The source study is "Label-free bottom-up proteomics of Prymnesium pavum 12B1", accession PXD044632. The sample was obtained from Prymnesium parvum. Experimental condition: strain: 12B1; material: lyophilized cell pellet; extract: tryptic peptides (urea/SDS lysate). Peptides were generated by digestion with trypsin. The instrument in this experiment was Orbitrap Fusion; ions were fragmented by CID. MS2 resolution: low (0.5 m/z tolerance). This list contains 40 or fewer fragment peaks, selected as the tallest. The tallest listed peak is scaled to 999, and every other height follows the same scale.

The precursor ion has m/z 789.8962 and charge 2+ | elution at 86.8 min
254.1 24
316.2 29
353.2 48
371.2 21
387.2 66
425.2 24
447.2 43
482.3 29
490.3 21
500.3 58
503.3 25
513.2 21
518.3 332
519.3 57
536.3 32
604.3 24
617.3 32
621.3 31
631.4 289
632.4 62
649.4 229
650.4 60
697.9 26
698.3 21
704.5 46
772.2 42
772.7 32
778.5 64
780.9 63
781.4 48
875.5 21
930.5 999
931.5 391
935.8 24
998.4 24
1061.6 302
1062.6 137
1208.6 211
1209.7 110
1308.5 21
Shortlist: {"ALSVFMPESNSLQR": 0.99}
PTMs: none
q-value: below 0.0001
Protein: Uncharacterized protein (AB1Y20_001363, A0AB34KCC6)
Location: 128-141
Taxon: Prymnesium parvum
Observed mass: 1577.778 Da
Stretches of unproven order: A1-L2, S3-V4, P7-E8, S11-R14
Interpreted peaks: 254.1: b3-H2O | 353.2: b4-H2O | 371.2: b4 | 490.3: a5 | 500.3: b5-H2O | 503.3: y4 | 518.3: b5 | 519.3: b5 13C | 617.3: y5 | 621.3: a6 | 631.4: b6-H2O | 632.4: b6-H2O 13C | 649.4: b6 | 650.4: b6 13C | 697.9: y12^2 | 704.5: y6 | 780.9: prec-H2O^2 | 875.5: b8 | 930.5: y8 | 931.5: y8 13C | 1061.6: y9 | 1062.6: y9 13C | 1208.6: y10 | 1209.7: y10 13C